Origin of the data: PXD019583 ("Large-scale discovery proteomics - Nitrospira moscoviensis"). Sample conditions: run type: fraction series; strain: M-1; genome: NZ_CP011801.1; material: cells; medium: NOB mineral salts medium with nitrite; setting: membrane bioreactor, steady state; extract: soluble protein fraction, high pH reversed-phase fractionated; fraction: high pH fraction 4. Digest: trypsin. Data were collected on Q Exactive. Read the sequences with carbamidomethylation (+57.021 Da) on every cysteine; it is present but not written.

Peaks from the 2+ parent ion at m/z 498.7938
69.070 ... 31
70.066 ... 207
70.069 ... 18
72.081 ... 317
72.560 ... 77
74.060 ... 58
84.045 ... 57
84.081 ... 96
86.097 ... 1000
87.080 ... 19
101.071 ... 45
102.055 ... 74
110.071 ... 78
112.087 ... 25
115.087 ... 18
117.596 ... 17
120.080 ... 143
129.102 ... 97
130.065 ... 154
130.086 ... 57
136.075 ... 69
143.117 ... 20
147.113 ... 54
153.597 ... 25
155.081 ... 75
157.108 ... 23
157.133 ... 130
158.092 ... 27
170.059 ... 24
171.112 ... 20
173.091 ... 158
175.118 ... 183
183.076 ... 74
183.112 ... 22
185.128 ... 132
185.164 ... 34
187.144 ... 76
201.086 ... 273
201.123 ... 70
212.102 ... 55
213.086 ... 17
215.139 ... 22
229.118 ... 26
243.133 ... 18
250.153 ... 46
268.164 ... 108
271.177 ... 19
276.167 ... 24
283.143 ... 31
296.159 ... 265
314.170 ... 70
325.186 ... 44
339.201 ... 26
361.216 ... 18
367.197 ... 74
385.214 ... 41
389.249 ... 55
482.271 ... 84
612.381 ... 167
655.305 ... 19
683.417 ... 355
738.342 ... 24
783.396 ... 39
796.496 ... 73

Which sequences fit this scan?
* EAIALPNIR (confidence 99%)

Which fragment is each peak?
86.097 -> Imm-L/I, 683.417 -> y6, 201.086 -> b2, 296.159 -> b3-H2O, 70.066 -> Imm-P, 175.118 -> y1, 612.381 -> y5, 173.091 -> a2, 185.128 -> int. AI, 157.133 -> int. AI-CO, 482.271 -> y4-NH3, 183.076 -> b2-H2O, 102.055 -> a1, 367.197 -> b4-H2O, 796.496 -> y7, 314.170 -> b3, 84.045 -> Imm-E-H2O, 212.102 -> int. PN, 250.153 -> y4(2+), 325.186 -> int. LPN, 158.092 -> y1-NH3, 112.087 -> Imm-R-NH3, 157.108 -> y1-H2O, 271.177 -> y2-NH3

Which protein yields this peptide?
Phosphoenolpyruvate mutase (pepM, A0A0K2G853), residues 353 to 361.